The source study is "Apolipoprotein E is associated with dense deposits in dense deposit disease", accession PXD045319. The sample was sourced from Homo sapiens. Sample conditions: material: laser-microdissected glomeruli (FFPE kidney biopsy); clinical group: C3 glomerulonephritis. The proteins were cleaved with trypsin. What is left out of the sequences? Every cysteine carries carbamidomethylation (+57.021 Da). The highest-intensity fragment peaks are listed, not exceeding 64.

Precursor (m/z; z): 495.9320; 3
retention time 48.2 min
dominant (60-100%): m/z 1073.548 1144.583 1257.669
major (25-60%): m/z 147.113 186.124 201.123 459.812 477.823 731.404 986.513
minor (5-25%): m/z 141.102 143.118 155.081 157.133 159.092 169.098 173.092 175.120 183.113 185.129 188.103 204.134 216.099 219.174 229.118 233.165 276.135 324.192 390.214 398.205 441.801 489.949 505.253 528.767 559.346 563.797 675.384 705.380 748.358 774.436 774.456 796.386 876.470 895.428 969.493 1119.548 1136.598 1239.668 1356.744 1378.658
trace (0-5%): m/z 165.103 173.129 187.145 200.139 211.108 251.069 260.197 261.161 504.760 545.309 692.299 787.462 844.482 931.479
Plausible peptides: {"EVLASPDRLWGSR": 0.99}
Modified residues: none
Chemical formula: C65H104N20O20
Error: +0.4 ppm
Intensity explained: 50%
Cleavages seen: 8 of 12
Source protein: 182 kDa tankyrase-1-binding protein (TNKS1BP1, Q9C0C2)
Organism: Homo sapiens
Precursor neutral mass: 1484.774 Da
Fragment assignments:
mz,ion
157.133,int LA-CO
159.092,imm(W)
175.120,y1
185.129,int LA
201.123,a2
211.108,b2-H2O
229.118,b2
324.192,b3-H2O
505.253,y4
528.767,y9-NH3(2+)
774.436,y6
969.493,y8-NH3
986.513,y8
1073.548,y9
1144.583,y10
1239.668,y11-H2O
1257.669,y11
1356.744,y12